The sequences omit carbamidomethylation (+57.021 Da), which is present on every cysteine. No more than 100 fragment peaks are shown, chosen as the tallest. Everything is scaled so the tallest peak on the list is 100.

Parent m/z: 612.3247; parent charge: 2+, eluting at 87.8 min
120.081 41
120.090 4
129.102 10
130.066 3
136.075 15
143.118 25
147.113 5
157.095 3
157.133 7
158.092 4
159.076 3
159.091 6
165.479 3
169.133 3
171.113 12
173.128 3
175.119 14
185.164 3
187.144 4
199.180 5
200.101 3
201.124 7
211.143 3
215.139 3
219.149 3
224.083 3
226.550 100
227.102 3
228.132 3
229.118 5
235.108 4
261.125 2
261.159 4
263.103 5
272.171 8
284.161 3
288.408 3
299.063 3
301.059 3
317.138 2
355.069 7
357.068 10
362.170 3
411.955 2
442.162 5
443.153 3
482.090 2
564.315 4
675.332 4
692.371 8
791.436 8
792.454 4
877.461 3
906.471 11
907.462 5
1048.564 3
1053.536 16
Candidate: AVFDVQEFLR (high)
Theoretical neutral mass: 1222.6346 Da
Bond coverage: 6 of 9
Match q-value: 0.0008
Observed mass: 1222.635 Da
Order not shown by the fragments: A1-V2, E7-L9
Annotated peaks: 175.119 -> y1, 564.315 -> y4, 692.371 -> y5, 791.436 -> y6, 906.471 -> y7, 1053.536 -> y8, 171.113 -> b2, 158.092 -> y1-17, 143.118 -> a2, 362.170 -> internal-VFD, 120.081 -> immonium F

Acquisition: The digestion used trypsin. Run on Orbitrap Exploris 480.